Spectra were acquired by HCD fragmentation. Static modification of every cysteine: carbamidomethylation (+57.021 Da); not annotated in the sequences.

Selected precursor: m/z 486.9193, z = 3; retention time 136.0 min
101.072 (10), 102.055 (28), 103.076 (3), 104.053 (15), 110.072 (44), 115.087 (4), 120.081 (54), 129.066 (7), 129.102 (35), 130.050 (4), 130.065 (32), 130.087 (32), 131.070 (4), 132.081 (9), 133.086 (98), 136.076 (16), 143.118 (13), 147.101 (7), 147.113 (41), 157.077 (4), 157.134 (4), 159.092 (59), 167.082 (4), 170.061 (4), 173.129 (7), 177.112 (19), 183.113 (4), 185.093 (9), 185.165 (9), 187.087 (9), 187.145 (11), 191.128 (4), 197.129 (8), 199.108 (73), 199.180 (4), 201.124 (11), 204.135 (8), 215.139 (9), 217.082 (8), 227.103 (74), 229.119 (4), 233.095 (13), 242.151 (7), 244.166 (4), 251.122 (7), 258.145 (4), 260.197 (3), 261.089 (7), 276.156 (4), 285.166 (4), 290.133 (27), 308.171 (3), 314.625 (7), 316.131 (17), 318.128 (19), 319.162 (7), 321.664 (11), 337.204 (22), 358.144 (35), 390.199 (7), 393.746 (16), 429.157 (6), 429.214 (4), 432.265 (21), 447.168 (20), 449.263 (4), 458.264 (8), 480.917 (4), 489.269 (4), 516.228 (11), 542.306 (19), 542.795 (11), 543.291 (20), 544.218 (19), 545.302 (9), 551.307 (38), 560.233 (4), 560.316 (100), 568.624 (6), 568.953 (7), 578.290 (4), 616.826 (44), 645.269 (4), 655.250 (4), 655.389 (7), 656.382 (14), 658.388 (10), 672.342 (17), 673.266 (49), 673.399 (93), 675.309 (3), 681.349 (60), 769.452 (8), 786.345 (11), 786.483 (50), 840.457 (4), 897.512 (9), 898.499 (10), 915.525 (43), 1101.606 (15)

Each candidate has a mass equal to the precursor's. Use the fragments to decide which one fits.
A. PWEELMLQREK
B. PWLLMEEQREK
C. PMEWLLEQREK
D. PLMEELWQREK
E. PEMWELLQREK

Candidate E.

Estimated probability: 0.99
Ion assignments:
| m/z | ion |
|---|---|
| 147.11 | y1 |
| 276.16 | y2 |
| 560.32 | y4 |
| 673.40 | y5 |
| 337.20 | y5^2 |
| 786.48 | y6 |
| 393.75 | y6^2 |
| 915.53 | y7 |
| 458.26 | y7^2 |
| 1101.61 | y8 |
| 551.31 | y8^2 |
| 616.83 | y9^2 |
| 681.35 | y10^2 |
| 227.10 | b2 |
| 358.14 | b3 |
| 544.22 | b4 |
| 673.27 | b5 |
| 786.35 | b6 |
| 129.10 | y1-H2O |
| 130.09 | y1-NH3 |
| 258.15 | y2-H2O |
| 542.31 | y4-H2O |
| 543.29 | y4-NH3 |
| 655.39 | y5-H2O |
| 769.45 | y6-NH3 |
| 897.51 | y7-H2O |
| 898.50 | y7-NH3 |
| 449.26 | y7-H2O^2 |
| 542.80 | y8-NH3^2 |
| 672.34 | y10-H2O^2 |
| 655.25 | b5-H2O |
| 199.11 | a2 |
| 516.23 | a4 |
| 645.27 | a5 |
| 480.92 | p-H2O^3 |
| 233.10 | internal-EM-CO |
| 242.15 | internal-LQ |
| 261.09 | internal-EM |
| 285.17 | internal-QR |
| 290.13 | internal-MW-CO |
| 316.13 | internal-WE |
| 318.13 | internal-MW |
| 429.16 | internal-EMW-H2O |
| 429.21 | internal-WEL |
| 447.17 | internal-EMW |
| 101.07 | imm. Q |
| 102.06 | imm. E |
| 104.05 | imm. M |
| 159.09 | imm. W |